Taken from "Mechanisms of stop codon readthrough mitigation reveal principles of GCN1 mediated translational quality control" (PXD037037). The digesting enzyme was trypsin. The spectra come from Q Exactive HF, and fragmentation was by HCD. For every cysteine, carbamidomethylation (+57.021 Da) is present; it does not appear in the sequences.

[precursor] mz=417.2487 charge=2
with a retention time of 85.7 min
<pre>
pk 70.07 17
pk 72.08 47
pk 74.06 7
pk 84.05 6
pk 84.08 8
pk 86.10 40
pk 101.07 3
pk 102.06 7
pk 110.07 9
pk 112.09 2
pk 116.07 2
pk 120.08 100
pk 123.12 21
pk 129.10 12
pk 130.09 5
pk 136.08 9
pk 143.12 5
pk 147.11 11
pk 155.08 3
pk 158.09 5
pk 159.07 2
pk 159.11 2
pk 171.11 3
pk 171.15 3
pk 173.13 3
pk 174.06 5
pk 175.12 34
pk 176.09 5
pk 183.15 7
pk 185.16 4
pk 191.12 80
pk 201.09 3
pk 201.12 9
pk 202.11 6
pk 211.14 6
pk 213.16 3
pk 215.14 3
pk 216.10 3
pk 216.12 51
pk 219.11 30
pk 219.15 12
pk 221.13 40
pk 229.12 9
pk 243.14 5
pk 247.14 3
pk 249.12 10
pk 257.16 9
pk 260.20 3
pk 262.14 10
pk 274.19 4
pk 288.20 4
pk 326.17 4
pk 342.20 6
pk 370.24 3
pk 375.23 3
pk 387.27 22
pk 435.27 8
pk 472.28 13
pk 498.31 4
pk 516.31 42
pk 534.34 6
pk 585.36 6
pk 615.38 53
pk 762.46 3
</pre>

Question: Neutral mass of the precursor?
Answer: (m/z − 1.00728) × 2 = 832.483 Da.

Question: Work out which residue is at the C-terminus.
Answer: Arginine, i.e. R.

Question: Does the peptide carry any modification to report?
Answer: No modifications to list.

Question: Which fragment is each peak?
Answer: y_1 +R at 175.12; y_2 +V at 274.19; y_3 +L at 387.27; y_4 +E at 516.31; y_5 +V at 615.38; y_6 +F at 762.46; b_2 +AF at 219.11; y_1-NH3 at 158.09; y_2-NH3 at 257.16; y_3-NH3 at 370.24; y_4-H2O at 498.31; a_2 at 191.12; int(LV-CO) at 185.16; int(VE-CO) at 201.12; int(LV) at 213.16; int(EL-CO) at 215.14; int(FV-CO) at 219.15; int(VE) at 229.12; int(EL) at 243.14; int(FV) at 247.14; int(VEL) at 342.20; V immonium at 72.08; E-H2O immonium at 84.05; L/I immonium at 86.10; E immonium at 102.06; R-NH3 immonium at 112.09; F immonium at 120.08

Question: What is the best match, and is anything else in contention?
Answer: AFVELVR
Chance of being right: 0.99

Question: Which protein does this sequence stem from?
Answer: Endocytosis protein RME-8 (rme-8, G5ED36, Caenorhabditis elegans), residues 2065 to 2071.

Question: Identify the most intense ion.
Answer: m/z 120.08 is assigned as F immonium, that is, the immonium ion of phenylalanine.